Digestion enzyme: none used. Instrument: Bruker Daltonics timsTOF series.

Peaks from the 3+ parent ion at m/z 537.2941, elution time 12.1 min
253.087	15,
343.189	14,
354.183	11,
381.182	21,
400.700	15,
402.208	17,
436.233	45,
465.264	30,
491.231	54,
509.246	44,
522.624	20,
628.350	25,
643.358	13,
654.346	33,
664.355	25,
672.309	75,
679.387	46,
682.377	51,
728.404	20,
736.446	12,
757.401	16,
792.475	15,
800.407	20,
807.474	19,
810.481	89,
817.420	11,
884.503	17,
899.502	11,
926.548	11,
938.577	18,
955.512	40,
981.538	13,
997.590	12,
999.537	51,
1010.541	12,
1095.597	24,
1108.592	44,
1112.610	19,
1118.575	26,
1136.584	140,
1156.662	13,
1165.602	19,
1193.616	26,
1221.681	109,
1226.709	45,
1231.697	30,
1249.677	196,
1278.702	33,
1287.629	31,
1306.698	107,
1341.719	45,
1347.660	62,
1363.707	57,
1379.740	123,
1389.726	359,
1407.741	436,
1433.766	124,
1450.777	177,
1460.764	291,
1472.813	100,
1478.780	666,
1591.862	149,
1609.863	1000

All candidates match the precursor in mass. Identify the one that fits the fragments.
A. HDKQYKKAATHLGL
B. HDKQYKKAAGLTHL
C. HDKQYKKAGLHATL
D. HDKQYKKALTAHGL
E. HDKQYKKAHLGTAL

E = HDKQYKKAHLGTAL.

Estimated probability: 99%
Peak identities:
253.087	b(2)
343.189	y(4)-18
381.182	b(3)
400.700	b(6)(2+)
491.231	b(4)-18
509.246	b(4)
672.309	b(5)
679.387	y(12)(2+)
682.377	y(7)
728.404	y(13)-17(2+)
792.475	y(8)-18
800.407	b(6)
810.481	y(8)
938.577	y(9)
981.538	b(8)-18
999.537	b(8)
1108.592	a(9)
1118.575	b(9)-18
1136.584	b(9)
1221.681	a(10)
1249.677	b(10)
1278.702	a(11)
1306.698	b(11)
1379.740	a(12)
1389.726	b(12)-18
1407.741	b(12)
1450.777	a(13)
1460.764	b(13)-18
1472.813	y(13)
1478.780	b(13)
1609.863	precursor